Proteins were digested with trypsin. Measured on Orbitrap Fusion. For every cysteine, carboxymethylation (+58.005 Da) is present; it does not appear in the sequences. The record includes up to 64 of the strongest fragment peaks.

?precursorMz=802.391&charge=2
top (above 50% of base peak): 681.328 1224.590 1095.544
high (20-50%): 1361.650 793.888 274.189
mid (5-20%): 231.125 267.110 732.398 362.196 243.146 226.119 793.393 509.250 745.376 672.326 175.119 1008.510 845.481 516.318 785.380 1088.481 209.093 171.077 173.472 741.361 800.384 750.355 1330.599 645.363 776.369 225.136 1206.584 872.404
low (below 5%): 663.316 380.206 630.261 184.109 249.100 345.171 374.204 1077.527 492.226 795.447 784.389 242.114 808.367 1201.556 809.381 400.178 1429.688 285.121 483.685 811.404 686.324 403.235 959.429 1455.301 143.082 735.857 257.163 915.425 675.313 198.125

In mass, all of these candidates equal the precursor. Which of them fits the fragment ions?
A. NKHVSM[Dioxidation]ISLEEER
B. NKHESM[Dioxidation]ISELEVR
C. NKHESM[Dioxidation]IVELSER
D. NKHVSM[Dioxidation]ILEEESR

B
The matched b and y ions number 8 for A, 22 for B, 14 for C and 8 for D.

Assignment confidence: 0.90
Explained peaks:
  175.12 y1
  225.14 b2-H2O
  226.12 b2-NH3
  243.15 b2
  249.10 internal-HE-H2O
  257.16 y2-NH3
  267.11 internal-HE
  274.19 y2
  362.20 b3-H2O
  380.21 b3
  403.24 y3
  492.23 b4-NH3
  509.25 b4
  516.32 y4
  645.36 y5
  672.33 y11-H2O 2+
  681.33 y11 2+
  732.40 y6
  745.38 y12 2+
  793.39 precursor-H2O 2+
  793.89 precursor-NH3 2+
  845.48 y7
  872.40 b7
  959.43 b8
  1008.51 y8
  1077.53 y9-H2O
  1088.48 b9
  1095.54 y9
  1201.56 b10
  1206.58 y10-H2O
  1224.59 y10
  1330.60 b11
  1361.65 y11
  1429.69 b12